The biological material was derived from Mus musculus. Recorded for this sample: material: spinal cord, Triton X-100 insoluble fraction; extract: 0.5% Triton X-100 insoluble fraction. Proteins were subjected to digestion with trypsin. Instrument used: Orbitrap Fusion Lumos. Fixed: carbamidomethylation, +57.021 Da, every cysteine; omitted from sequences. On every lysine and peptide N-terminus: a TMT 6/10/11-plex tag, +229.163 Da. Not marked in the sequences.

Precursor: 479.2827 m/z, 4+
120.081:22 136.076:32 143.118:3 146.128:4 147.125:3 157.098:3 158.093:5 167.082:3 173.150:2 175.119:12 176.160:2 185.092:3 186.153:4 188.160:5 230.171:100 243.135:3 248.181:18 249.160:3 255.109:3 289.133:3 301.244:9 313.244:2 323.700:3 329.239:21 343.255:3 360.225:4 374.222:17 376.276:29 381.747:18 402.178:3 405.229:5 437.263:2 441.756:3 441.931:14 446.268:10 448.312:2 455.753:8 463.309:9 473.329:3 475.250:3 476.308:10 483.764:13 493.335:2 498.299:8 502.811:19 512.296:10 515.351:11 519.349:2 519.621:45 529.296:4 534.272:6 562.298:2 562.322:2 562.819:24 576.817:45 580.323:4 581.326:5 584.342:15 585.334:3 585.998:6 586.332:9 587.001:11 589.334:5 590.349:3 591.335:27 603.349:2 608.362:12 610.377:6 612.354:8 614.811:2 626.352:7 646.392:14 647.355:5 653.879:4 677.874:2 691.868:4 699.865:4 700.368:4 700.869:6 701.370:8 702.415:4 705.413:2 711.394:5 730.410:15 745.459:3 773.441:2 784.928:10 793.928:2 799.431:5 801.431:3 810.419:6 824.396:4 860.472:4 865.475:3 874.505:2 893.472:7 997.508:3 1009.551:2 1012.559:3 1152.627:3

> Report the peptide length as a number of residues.
The peptide has 11 residues.

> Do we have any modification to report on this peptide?
None to report.

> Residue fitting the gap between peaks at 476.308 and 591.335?
Spacing 115.027 -> aspartate (D), residue mass 115.027.

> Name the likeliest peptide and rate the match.
#1 VFDRYLEVMRK (99%)

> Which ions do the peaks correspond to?
immonium F (120.081), immonium Y (136.076), intact tag (230.171), int. LE (243.135), a1 (301.244), y3-NH3++ (323.700), b1 (329.239), b4++ (374.222), y1 (376.276), y4++ (381.747), y5-H2O++ (437.263), y8+++ (441.931), y5++ (446.268), a2 (448.312), b5++ (455.753), b2 (476.308), y6++ (502.811), b6++ (512.296), y2-NH3 (515.351), y10+++ (529.296), int. RYLE (562.298), b7++ (576.817), y7++ (584.342), b3 (591.335), b8++ (626.352), y3-NH3 (646.392), y8-NH3++ (653.879), b9++ (691.868), y9-NH3++ (711.394), b4-NH3 (730.410), y4-NH3 (745.459), y10-NH3++ (784.928), y5-NH3 (874.505), b5-NH3 (893.472), b7 (1152.627)